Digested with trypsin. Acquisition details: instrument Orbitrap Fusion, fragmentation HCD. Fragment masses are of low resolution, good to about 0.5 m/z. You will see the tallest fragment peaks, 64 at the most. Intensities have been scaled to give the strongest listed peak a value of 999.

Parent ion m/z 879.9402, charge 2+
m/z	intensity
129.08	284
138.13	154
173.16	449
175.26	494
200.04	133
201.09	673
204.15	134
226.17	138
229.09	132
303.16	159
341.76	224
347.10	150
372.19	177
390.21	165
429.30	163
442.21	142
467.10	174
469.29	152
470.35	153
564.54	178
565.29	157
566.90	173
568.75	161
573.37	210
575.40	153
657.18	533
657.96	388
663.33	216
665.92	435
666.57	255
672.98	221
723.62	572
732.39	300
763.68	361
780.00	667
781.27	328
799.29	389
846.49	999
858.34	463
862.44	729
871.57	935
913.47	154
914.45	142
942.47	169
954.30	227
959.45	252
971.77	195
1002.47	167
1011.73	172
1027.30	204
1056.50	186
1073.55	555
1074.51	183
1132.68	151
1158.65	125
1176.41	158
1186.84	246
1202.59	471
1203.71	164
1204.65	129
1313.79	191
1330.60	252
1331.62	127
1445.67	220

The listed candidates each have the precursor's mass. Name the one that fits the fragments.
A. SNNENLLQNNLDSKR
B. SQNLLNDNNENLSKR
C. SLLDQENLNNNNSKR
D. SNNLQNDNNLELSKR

Best fit: C

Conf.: 0.99
Explained peaks: {"y1": 175.26, "y2": 303.16, "y3": 390.21, "y6": 732.39, "y7": 846.49, "y8": 959.45, "y9": 1073.55, "y10": 1202.59, "y11": 1330.60, "y11 2+": 665.92, "y12": 1445.67, "y12 2+": 723.62, "y13 2+": 780.00, "b2": 201.09, "b4": 429.30, "b8": 913.47, "y3-H2O": 372.19, "y8-NH3": 942.47, "y9-NH3": 1056.50, "a2": 173.16, "y9 iso1": 1074.51, "y10 iso1": 1203.71, "y11 iso1": 1331.62}